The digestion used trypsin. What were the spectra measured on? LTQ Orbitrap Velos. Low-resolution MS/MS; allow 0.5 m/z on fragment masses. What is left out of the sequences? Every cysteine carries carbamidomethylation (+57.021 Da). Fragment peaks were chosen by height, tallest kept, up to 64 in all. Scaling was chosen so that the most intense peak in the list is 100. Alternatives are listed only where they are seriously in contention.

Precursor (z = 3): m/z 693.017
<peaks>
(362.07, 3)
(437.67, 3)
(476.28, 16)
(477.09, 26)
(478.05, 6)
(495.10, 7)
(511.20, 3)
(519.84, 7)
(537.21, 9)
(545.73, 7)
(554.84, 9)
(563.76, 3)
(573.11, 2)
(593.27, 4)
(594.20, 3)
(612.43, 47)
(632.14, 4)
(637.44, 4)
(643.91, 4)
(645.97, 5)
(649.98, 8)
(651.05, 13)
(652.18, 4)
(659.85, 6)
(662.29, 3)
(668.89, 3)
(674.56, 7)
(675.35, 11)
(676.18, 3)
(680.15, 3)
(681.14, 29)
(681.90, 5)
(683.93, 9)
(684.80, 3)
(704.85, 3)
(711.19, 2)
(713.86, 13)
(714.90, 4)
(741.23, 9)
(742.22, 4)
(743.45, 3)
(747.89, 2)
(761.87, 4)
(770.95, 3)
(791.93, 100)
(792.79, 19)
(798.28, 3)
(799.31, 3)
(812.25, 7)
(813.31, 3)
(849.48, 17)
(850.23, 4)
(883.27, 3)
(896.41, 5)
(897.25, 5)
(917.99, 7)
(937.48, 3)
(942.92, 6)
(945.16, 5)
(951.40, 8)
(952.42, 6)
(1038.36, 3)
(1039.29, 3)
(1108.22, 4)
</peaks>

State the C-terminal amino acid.
R, arginine.

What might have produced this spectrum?
ELHDPHYFSPIGFPHKR
P(correct): 0.99

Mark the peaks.
791.93	y13(2+)
612.43	b10(2+) or y15(3+)
477.09	b4-H2O
849.48	y14(2+)
476.28	y8(2+)
675.35	y11(2+)
537.21	y4
554.84	b9-H2O(2+)
741.23	y6
951.40	y8
917.99	y15(2+)
495.10	b4
952.42	y8 iso1
478.05	b4-H2O iso1
742.22	y6 iso1
593.27	y10(2+)
1038.36	y9
563.76	b9(2+)
362.07	b3-H2O
711.19	b6-H2O